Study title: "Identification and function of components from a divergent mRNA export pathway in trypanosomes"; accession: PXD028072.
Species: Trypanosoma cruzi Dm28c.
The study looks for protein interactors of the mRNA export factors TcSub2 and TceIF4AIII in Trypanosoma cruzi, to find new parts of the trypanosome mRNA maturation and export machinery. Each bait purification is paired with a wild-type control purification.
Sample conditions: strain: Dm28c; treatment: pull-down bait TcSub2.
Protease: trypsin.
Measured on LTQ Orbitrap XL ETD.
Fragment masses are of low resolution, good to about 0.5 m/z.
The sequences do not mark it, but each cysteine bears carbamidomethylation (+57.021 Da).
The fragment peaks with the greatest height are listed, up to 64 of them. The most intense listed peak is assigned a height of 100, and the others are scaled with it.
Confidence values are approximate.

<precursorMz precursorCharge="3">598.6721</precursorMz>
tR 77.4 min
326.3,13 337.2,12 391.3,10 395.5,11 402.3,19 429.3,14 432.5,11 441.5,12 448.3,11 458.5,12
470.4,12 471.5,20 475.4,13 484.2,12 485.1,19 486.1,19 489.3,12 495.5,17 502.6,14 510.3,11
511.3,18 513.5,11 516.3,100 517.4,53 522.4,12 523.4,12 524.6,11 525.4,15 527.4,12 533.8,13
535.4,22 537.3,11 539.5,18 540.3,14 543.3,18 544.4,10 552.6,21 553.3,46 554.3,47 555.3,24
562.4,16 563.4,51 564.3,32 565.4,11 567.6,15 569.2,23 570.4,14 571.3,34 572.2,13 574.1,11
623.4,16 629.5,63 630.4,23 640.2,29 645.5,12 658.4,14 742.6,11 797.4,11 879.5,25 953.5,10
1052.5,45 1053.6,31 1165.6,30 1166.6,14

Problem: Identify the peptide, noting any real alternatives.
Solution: APLIDLGAEGDLIDILR [very high, 99%]

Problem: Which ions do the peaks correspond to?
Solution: 510.3 (b5+); 516.3 (y4+); 522.4 (y9++); 623.4 (b6+); 629.5 (y5+); 630.4 (y5+ M+1); 742.6 (y6+); 1052.5 (b11+); 1053.6 (b11+ M+1); 1165.6 (b12+); 1166.6 (b12+ M+1)

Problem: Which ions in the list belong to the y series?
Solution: y4, y5, y6 and y9.

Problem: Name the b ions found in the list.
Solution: b5, b6, b11 and b12.

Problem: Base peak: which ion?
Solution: Ion: y4+. m/z: 516.3. Corresponds to the last 4 residues (DILR), charge 1+.